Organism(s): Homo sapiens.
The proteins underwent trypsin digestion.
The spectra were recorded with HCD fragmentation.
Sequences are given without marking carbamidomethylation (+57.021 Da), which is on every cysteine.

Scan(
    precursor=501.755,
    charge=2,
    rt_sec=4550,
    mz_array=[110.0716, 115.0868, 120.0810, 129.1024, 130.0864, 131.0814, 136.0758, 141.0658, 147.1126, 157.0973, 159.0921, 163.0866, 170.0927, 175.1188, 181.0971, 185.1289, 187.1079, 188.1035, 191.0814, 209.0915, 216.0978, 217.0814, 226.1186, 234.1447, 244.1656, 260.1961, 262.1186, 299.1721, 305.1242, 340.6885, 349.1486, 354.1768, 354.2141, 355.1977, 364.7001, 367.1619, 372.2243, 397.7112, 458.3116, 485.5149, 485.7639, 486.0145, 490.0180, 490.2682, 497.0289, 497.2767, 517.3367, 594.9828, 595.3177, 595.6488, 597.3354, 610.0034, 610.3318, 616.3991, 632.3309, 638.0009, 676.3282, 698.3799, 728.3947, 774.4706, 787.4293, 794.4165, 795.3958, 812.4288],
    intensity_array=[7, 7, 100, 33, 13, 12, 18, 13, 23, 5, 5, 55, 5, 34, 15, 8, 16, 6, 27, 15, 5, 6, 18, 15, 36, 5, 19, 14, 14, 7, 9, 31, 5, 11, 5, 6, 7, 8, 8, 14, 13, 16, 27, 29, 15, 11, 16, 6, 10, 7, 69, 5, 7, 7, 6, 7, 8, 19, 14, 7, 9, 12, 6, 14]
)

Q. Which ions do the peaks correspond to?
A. 147.1126 = y1 +K; 244.1656 = y2 +P; 372.2243 = y3 +Q; 597.3354 = y5 +PQ; 299.1721 = y5^2+; 698.3799 = y6 +T; 812.4288 = y7 +N; 191.0814 = b1 +(+43.01)-F; 305.1242 = b2 +N; 129.1024 = y1-H2O; 130.0864 = y1-NH3; 354.2141 = y3-H2O; 355.1977 = y3-NH3; 340.6885 = y6-H2O^2+; 794.4165 = y7-H2O; 795.3958 = y7-NH3; 397.7112 = y7-H2O^2+; 163.0866 = a1; 188.1035 = NT-CO internal; 216.0978 = NT internal; 226.1186 = PQ internal; 354.1768 = PQQ internal; 120.0810 = Imm-F

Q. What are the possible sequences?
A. (+43.01)-FNTPQQPK - almost certain, 99%

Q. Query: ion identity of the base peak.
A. Ion: Imm-F. m/z: 120.0810. Corresponds to the immonium ion of phenylalanine.

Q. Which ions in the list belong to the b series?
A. b1 and b2.

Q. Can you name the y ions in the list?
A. y1, y2, y3, y5, y6 and y7.

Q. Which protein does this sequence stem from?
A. Obg-like ATPase 1 (OLA1, Q9NTK5), residues 387 to 394.